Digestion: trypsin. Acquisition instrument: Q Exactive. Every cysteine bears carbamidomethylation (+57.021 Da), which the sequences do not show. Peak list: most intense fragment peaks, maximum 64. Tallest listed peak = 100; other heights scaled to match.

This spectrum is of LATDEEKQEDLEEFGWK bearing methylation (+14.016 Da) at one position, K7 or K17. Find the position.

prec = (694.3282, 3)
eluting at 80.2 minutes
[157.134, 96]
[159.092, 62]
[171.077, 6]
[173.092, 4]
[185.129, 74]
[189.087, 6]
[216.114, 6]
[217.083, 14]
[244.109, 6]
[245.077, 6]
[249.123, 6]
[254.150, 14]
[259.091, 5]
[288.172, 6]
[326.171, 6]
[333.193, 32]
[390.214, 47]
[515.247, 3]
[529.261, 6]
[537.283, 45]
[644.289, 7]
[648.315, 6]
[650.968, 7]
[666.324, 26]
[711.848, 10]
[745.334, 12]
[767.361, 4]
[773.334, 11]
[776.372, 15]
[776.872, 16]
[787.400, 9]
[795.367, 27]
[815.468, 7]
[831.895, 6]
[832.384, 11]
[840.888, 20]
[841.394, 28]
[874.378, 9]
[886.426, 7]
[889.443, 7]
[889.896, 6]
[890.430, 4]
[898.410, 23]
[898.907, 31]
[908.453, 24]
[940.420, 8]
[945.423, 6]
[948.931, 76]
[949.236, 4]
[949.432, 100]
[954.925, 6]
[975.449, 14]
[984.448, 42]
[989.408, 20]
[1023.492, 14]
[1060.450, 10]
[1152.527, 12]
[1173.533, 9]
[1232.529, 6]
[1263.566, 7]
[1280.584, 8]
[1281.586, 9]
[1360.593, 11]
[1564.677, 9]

LATDEEK[Methyl]QEDLEEFGWK, with K7 as the site. The evidence from y2+ at 333.193, y3+ at 390.214 and y4+ at 537.283 fits K7 and not K17.

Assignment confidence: probable, 85%
Labelled peaks: 157.134 a2+; 159.092 imm. W; 173.092 AT internal; 185.129 b2+; 189.087 TD-CO internal; 216.114 GW-CO internal; 217.083 TD internal; 244.109 GW internal; 245.077 DE internal; 259.091 EE internal; 333.193 y2+; 390.214 y3+; 515.247 K[Methyl]QED internal; 529.261 EEK[Methyl]Q internal; 537.283 y4+; 648.315 y5-H2O+; 666.324 y5+; 711.848 y11++; 767.361 y12-H2O++; 776.372 y12++; 776.872 y12++ isotope; 795.367 y6+; 831.895 y13-H2O++; 832.384 y13-NH3++; 840.888 y13++; 841.394 y13++ isotope; 889.896 y14-NH3++; 898.410 y14++; 898.907 y14++ isotope; 908.453 y7+; 940.420 y15-NH3++; 948.931 y15++; 949.432 y15++ isotope; 975.449 y16-H2O++; 984.448 y16++; 1152.527 y9+; 1173.533 b10+; 1263.566 y10-NH3+; 1280.584 y10+; 1281.586 y10+ isotope